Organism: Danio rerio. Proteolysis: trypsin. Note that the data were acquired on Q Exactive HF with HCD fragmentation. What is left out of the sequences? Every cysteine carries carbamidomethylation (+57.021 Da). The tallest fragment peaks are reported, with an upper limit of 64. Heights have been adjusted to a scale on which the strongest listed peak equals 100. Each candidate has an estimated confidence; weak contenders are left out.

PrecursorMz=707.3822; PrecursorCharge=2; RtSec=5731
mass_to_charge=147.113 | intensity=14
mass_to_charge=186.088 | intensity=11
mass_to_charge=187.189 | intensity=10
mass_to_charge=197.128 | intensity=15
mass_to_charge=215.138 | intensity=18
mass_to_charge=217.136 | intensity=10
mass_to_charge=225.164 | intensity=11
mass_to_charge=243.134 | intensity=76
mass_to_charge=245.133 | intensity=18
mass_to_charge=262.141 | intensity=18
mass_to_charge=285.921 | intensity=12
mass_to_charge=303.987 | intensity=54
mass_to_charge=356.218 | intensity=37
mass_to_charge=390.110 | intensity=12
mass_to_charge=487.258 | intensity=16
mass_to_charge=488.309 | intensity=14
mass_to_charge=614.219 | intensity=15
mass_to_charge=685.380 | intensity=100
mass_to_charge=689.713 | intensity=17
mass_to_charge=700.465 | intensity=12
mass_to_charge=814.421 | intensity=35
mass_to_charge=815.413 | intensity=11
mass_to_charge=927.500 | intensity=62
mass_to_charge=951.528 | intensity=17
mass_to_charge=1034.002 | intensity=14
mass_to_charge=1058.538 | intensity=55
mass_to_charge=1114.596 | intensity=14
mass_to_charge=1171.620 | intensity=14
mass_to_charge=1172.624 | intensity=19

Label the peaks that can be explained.
685.380,y5
814.421,y6 +E
927.500,y7 +L
1058.538,y8 +M
1171.620,y9 +I
243.134,b2 +LE
356.218,b3 +I
487.258,b4 +M
215.138,a2
217.136,IM-CO internal
245.133,IM internal
1172.624,y9 13C

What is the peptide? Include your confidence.
LEIMLEPQVWR [secure]